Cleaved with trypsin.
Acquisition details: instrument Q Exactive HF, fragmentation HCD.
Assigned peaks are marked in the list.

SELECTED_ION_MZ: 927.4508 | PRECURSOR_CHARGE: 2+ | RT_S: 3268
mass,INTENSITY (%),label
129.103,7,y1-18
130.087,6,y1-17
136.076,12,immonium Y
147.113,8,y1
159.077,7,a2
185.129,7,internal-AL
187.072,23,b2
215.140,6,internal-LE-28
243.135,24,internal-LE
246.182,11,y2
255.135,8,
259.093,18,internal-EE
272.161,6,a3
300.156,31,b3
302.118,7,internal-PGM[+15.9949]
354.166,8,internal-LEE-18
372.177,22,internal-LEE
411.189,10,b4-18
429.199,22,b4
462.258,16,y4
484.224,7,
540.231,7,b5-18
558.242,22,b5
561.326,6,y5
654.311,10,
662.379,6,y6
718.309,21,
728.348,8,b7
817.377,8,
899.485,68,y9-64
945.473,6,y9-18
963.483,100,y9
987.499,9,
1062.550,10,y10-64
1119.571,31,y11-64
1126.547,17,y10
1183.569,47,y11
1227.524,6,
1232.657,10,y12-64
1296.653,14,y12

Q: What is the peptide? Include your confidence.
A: {"DALEELGYPGM[+15.9949]TVTDVK": "highly likely", "DALEELGYP[+15.9949]GMTVTDVK": "less likely"}
Localization is not certain.

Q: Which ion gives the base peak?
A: The annotation at m/z 963.483 is y9, which stands for the last 9 residues (PGMTVTDVK), charge 1+.

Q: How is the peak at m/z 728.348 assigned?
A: The ion observed at m/z 728.348 is b7. It represents the first 7 residues (DALEELG), charge 1+.

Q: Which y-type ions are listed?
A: y1, y2, y4, y5, y6, y9, y10, y11 and y12.

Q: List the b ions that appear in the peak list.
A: b2, b3, b4, b5 and b7.